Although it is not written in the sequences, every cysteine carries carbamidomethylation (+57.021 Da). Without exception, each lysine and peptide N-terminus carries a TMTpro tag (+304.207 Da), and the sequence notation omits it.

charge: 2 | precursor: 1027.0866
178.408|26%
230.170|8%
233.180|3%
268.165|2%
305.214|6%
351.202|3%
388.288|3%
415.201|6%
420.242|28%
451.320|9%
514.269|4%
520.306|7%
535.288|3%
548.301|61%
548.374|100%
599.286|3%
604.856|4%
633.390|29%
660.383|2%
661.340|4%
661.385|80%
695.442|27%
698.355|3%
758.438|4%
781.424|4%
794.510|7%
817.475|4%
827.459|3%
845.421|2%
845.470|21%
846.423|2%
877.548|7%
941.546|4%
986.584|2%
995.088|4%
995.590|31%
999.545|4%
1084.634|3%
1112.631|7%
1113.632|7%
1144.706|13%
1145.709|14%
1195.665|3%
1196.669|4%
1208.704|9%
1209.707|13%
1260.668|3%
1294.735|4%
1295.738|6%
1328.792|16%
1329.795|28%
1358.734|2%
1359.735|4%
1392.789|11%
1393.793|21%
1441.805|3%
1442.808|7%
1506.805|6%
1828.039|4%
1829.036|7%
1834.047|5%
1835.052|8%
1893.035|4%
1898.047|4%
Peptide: DQIPSPGLM[Oxidation]VFPK - almost certain
Modifications: oxidation on M9; Theoretical neutral mass: 2052.1575 Da; Explained intensity: 74%; Bonds covered: 11 of 12; From protein: Sodium/potassium-transporting ATPase subunit beta-3 (ATP1B3, P54709); Position in protein: 74-86; Organism: Homo sapiens; Neutral mass: 2052.159 Da
Fragment assignments:
178.408|26% n/a
230.170|8% n/a
233.180|3% n/a
268.165|2% PGL internal
305.214|6% intact tag
351.202|3% n/a
388.288|3% n/a
415.201|6% PGLM[Oxidation] internal
420.242|28% b1
451.320|9% y1
514.269|4% PGLM[Oxidation]V internal
520.306|7% a2
535.288|3% n/a
548.301|61% b2
548.374|100% y2
599.286|3% PSPGLM[Oxidation] internal
604.856|4% y8^2+
633.390|29% a3
660.383|2% n/a
661.340|4% PGLM[Oxidation]VF internal
661.385|80% b3
695.442|27% y3
698.355|3% n/a
758.438|4% b4
781.424|4% n/a
794.510|7% y4
817.475|4% y12^2+
827.459|3% b5-H2O
845.421|2% n/a
845.470|21% b5
846.423|2% n/a
877.548|7% y5-CH4SO
941.546|4% y5
986.584|2% n/a
995.088|4% parent-CH4SO^2+
995.590|31% n/a
999.545|4% b7
1084.634|3% a8
1112.631|7% b8
1113.632|7% b8 iso1
1144.706|13% y8-CH4SO
1145.709|14% y8-CH4SO iso1
1195.665|3% b9-CH4SO
1196.669|4% b9-CH4SO iso1
1208.704|9% y8
1209.707|13% y8 iso1
1260.668|3% n/a
1294.735|4% b10-CH4SO
1295.738|6% y9
1328.792|16% y10-CH4SO
1329.795|28% n/a
1358.734|2% b10
1359.735|4% n/a
1392.789|11% y10
1393.793|21% n/a
1441.805|3% b11-CH4SO
1442.808|7% n/a
1506.805|6% n/a
1828.039|4% n/a
1829.036|7% n/a
1834.047|5% n/a
1835.052|8% n/a
1893.035|4% n/a
1898.047|4% n/a

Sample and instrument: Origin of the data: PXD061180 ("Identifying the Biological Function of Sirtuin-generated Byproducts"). Organism: Homo sapiens. Experimental condition: strain: HCT116; material: cell lysate; extract: soluble fraction after 48-58 °C heat gradient; multiplexed treatments: water control, O-acetyl-ADP-ribose, ADP-ribose, nicotinamide, NAD, AMP (1 mM each). enzyme=trypsin. Measured on Orbitrap Fusion Lumos (HCD).